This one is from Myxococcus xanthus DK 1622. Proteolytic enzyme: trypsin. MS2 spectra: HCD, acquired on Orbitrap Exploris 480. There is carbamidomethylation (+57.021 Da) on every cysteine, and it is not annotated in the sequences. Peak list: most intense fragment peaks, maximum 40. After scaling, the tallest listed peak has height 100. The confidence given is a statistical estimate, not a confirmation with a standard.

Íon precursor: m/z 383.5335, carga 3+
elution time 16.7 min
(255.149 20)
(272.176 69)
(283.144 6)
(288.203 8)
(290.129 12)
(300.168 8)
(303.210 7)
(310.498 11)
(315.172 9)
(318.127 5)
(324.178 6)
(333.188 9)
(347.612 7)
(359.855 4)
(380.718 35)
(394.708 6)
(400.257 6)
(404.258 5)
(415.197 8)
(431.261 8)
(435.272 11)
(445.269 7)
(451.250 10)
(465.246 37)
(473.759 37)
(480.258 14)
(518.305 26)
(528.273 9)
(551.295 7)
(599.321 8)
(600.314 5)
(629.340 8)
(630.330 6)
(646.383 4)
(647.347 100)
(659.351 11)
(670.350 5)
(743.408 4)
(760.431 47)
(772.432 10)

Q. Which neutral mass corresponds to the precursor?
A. 1147.579 Da, where the mass equals 3 times (m/z − 1.00728).

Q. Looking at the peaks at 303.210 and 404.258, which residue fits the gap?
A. The match is threonine (T): gap 101.048, residue mass 101.048.

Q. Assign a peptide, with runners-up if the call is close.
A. AMWIENTKR
P(correct): 0.99
Other candidates: none close

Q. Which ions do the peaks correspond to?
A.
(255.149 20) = unassigned
(272.176 69) = WI-CO internal
(283.144 6) = unassigned
(288.203 8) = unassigned
(290.129 12) = unassigned
(300.168 8) = WI internal
(303.210 7) = y2
(310.498 11) = unassigned
(315.172 9) = y5-H2O 2+
(318.127 5) = MW internal
(324.178 6) = y5 2+
(333.188 9) = unassigned
(347.612 7) = unassigned
(359.855 4) = y8 3+
(380.718 35) = y6 2+
(394.708 6) = unassigned
(400.257 6) = unassigned
(404.258 5) = y3
(415.197 8) = unassigned
(431.261 8) = unassigned
(435.272 11) = unassigned
(445.269 7) = unassigned
(451.250 10) = unassigned
(465.246 37) = y7-NH3 2+
(473.759 37) = y7 2+
(480.258 14) = unassigned
(518.305 26) = y4
(528.273 9) = unassigned
(551.295 7) = unassigned
(599.321 8) = unassigned
(600.314 5) = unassigned
(629.340 8) = y5-H2O
(630.330 6) = unassigned
(646.383 4) = unassigned
(647.347 100) = y5
(659.351 11) = unassigned
(670.350 5) = unassigned
(743.408 4) = y6-NH3
(760.431 47) = y6
(772.432 10) = unassigned